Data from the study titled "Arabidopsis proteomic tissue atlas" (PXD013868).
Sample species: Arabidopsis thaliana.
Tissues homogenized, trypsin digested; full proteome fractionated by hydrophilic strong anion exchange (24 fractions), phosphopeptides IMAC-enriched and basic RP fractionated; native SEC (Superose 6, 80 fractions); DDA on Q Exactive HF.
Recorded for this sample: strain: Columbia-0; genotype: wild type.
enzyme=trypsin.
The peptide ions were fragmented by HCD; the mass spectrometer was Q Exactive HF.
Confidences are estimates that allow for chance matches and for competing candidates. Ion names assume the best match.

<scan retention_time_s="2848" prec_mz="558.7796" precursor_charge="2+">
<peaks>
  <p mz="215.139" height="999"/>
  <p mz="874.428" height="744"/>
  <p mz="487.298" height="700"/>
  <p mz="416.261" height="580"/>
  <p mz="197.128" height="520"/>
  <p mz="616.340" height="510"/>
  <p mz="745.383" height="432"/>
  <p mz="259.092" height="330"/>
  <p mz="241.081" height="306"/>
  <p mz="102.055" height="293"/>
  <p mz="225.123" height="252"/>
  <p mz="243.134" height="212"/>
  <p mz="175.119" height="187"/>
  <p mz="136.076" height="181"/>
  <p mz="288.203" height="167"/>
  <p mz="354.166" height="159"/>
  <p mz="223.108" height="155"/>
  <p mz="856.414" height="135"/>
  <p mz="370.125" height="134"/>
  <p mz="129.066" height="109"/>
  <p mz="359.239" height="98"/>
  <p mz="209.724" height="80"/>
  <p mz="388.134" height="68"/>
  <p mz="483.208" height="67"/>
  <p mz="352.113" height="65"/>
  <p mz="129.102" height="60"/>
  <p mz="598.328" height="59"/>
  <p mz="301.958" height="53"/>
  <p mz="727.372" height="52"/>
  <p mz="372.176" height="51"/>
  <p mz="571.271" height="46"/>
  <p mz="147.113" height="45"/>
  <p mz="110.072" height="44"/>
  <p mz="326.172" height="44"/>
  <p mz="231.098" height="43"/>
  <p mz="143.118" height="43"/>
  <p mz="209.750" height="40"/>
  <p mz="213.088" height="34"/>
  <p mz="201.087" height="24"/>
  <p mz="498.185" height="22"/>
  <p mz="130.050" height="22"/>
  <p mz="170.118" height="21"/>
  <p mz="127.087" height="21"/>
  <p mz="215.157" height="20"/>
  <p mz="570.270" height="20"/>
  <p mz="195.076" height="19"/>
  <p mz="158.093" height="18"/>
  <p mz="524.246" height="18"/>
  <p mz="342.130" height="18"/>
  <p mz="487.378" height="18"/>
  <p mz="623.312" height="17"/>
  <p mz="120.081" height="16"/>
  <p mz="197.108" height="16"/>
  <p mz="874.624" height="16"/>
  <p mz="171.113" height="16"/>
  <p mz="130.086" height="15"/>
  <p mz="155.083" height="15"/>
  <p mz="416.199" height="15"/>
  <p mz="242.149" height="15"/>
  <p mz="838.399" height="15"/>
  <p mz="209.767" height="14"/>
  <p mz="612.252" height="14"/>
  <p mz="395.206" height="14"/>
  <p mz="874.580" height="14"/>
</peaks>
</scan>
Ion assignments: {"y1 +R": 175.119, "y2 +L": 288.203, "y3 +A": 359.239, "y4 +G": 416.261, "y5 +A": 487.298, "y6 +E": 616.340, "y7 +E": 745.383, "y8 +E": 874.428, "b2 +EI": 243.134, "b3 +E": 372.176, "y1-NH3": 158.093, "y6-H2O": 598.328, "y7-H2O": 727.372, "y8-H2O": 856.414, "b2-H2O": 225.123, "b3-H2O": 354.166, "b4-H2O": 483.208, "b5-H2O": 612.252, "a1": 102.055, "a2": 215.139, "internal-AG": 129.066, "internal-EA": 201.087, "internal-EE-CO": 231.098, "internal-EE-H2O": 241.081, "internal-GAL": 242.149, "internal-EE": 259.092, "internal-EEE-H2O": 370.125, "internal-EEE": 388.134}
Sequence: EIEEEAGALR, probability 99%
Modified residues: none | Calculated mass: 1115.5459 Da | Precursor mass error: -1.1 ppm | Intensity explained: 79% | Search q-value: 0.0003 | Neutral mass: 1115.545 Da | Residues whose order the peaks leave open: E1-I2